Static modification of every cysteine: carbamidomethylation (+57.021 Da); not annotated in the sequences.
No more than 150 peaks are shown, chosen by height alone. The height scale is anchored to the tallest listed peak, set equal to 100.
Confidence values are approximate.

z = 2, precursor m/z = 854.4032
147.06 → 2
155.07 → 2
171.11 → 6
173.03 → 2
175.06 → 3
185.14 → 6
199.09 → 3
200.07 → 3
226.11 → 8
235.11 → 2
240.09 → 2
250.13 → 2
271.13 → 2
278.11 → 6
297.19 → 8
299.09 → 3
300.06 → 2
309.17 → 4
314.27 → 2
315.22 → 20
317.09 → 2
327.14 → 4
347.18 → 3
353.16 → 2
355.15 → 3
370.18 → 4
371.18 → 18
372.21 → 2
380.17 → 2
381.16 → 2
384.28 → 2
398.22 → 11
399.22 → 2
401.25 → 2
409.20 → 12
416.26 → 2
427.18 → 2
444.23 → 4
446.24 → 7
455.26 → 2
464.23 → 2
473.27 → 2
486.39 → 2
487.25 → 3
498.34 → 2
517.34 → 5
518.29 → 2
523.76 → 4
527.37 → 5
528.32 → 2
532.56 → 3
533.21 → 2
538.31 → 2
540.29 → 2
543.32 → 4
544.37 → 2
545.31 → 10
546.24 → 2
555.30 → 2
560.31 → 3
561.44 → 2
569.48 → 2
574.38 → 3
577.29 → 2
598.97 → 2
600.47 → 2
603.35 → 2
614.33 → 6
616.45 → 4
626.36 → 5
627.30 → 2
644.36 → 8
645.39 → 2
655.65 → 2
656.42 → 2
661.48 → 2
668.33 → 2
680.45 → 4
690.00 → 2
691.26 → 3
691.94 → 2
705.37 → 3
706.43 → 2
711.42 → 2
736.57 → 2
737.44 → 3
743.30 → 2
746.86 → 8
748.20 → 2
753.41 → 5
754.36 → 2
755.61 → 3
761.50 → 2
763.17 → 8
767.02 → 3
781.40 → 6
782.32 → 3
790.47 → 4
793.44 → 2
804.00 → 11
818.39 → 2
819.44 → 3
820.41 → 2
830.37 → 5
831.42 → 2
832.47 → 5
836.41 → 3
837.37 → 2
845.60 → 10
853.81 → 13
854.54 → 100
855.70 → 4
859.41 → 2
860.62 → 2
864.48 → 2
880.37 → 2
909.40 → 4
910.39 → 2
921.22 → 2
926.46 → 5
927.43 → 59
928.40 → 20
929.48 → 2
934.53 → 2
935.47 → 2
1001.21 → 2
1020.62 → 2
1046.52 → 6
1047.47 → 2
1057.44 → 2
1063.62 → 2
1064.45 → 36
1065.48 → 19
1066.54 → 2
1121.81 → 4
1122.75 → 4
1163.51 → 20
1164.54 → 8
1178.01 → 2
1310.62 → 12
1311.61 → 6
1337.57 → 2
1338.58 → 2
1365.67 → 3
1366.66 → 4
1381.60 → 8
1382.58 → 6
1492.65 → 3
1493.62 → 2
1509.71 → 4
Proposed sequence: TPQAFVHPSEQDGER[Label:13C(6)15N(4)]
Reliability: 99%
Other candidates: -
Formula: C66[13C]6H108N18[15N]4O26 | Precursor error: +1.8 ppm | Explained intensity: 49% | From protein: tRNA (guanine(6)-N(2))-methyltransferase THUMP3 (THUMPD3, Q9BV44) | Protein positions: 485-499 | Organism: Homo sapiens | Measured neutral mass: 1706.792 Da | Residues the ladder does not order: Q11-D12
Assignments: y1 = 185.14 | y2 = 314.27 | y3 = 371.18 | y5 = 614.33 | y6 = 743.30 | y7 = 830.37 | y8 = 927.43 | y9 = 1064.45 | y10 = 1163.51 | y11 = 1310.62 | y12 = 1381.60 | y13 = 1509.71 | y14^2 = 804.00 | b2 = 199.09 | b3 = 327.14 | b4 = 398.22 | b5 = 545.31 | b6 = 644.36 | b7 = 781.40 | b12 = 1337.57 | y2-NH3 = 297.19 | y3-H2O = 353.16 | y8-H2O = 909.40 | y9-H2O = 1046.52 | y13-NH3 = 1492.65 | b3-H2O = 309.17 | b4-H2O = 380.17 | b4-NH3 = 381.16 | b5-H2O = 527.37 | b6-H2O = 626.36 | a2 = 171.11 | a3 = 299.09 | a4 = 370.18 | a5 = 517.34 | a6 = 616.45 | p-H2O^2 = 845.60 | y3 isotope = 372.21 | b4 isotope = 399.22 | b5 isotope = 546.24 | b6 isotope = 645.39 | b7 isotope = 782.32 | y7 isotope = 831.42 | y8 isotope = 928.40 | y9 isotope = 1065.48 | y10 isotope = 1164.54 | y11 isotope = 1311.61 | b12 isotope = 1338.58 | y12 isotope = 1382.58 | y13-NH3 isotope = 1493.62

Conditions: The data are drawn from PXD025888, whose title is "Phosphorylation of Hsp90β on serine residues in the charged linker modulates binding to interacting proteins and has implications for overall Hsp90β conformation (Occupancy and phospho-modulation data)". The origin of the sample is Homo sapiens. Instrument = Orbitrap Fusion. The fragment scans are low resolution (about ±0.5 m/z).